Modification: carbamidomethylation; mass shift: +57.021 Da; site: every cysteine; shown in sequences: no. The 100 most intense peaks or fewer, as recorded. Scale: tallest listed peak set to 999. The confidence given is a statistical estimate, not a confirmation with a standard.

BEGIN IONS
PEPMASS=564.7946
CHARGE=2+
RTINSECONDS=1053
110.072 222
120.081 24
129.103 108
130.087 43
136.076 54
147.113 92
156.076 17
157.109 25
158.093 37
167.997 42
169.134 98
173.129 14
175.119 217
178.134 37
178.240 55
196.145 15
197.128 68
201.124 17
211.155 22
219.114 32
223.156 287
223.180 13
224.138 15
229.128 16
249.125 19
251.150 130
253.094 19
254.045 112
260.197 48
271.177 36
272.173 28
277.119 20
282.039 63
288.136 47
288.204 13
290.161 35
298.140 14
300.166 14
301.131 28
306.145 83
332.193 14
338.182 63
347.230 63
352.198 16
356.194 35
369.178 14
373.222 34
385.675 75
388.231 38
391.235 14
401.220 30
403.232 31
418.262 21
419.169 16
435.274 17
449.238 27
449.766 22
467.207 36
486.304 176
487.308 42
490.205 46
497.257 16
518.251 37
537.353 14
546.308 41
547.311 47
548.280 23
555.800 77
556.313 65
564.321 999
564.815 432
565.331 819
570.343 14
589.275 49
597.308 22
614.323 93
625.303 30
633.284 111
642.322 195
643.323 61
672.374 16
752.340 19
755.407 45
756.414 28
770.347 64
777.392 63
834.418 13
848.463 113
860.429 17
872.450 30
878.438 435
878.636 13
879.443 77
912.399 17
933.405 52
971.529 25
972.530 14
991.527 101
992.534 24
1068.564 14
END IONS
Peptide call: HITYPEAAAR
Reliability: confident, 99%
Modifications: none
Molecular formula: C50H77N15O15
Theoretical neutral mass: 1127.5724 Da
Precursor mass error: +2.0 ppm
Share of listed intensity explained: 26%
Order taken from the database: P5-E6
Ions assigned: 110.072 is H immonium | 136.076 is Y immonium | 157.109 is y1-H2O | 158.093 is y1-NH3 | 175.119 is y1 | 223.156 is a2 | 229.128 is y2-NH3 | 251.150 is b2 | 298.140 is int PEA | 300.166 is y3-NH3 | 352.198 is b3 | 369.178 is int PEAA | 388.231 is y4 | 497.257 is b4-H2O | 614.323 is y6 | 777.392 is y7 | 860.429 is y8-H2O | 878.438 is y8 | 879.443 is y8 iso1 | 991.527 is y9 | 992.534 is y9 iso1
Likely interfering peptide: RVAEADLPTR/2 at m/z 564.31, with 373.222 is y3 | 486.304 is y4 | 642.322 is b6 | 755.407 is b7 | 872.450 is y8

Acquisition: The sample was taken from Moorella thermoacetica ATCC 39073. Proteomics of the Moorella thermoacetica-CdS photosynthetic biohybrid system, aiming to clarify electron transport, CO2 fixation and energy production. Proteins extracted with 1% SDS and 8 M urea, sonicated, trypsin digested, C18 spin column cleanup; EASY-nano-LC 1200 coupled to Orbitrap Fusion Lumos, DDA, label-free. Conditions of this sample: strain: ATCC 39073. The proteins were cleaved with trypsin. Acquisition: HCD on Orbitrap Fusion Lumos.